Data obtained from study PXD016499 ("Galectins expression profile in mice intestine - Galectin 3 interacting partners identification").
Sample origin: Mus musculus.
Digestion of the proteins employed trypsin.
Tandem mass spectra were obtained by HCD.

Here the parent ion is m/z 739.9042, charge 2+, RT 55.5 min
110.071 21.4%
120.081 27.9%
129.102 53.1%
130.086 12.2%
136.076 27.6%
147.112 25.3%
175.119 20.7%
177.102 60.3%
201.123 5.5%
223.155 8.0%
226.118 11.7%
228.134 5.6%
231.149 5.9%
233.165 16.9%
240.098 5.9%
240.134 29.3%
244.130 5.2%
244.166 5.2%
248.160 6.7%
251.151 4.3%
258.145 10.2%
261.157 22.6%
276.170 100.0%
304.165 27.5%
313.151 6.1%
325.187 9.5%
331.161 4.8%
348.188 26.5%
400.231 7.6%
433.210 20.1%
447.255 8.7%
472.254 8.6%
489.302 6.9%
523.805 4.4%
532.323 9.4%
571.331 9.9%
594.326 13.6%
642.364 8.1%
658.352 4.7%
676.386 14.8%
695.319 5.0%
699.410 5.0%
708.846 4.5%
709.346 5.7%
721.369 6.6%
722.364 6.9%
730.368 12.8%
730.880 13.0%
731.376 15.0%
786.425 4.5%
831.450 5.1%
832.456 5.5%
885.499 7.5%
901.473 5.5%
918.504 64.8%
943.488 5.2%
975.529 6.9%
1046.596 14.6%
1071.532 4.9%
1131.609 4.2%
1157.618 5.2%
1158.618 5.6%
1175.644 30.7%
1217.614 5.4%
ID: (+57.02)-FVEKPQVFVSNK
Confidence: 70%
Close rivals: -
Neutral mass: 1477.794 Da
Fragment annotation:
a2 276.170
y8 918.504
a1 177.102
y1-H2O 129.102
y10 1175.644
int(EK-H2O) 240.134
Imm-F 120.081
b2 304.165
y3 348.188
y1 147.112
y2 261.157
b3 433.210
y9 1046.596
y5 594.326
y1-NH3 130.086
int(PQ) 226.118
int(EK) 258.145
int(PQV) 325.187
y4 447.255
int(PQVF) 472.254
b7 885.499
int(QV) 228.134
y10-NH3 1158.618
y8-NH3 901.473
y10-H2O 1157.618
y2-NH3 244.130
y3-NH3 331.161
b5 658.352
b6 786.425
y9(2+) 523.805
b9 1131.609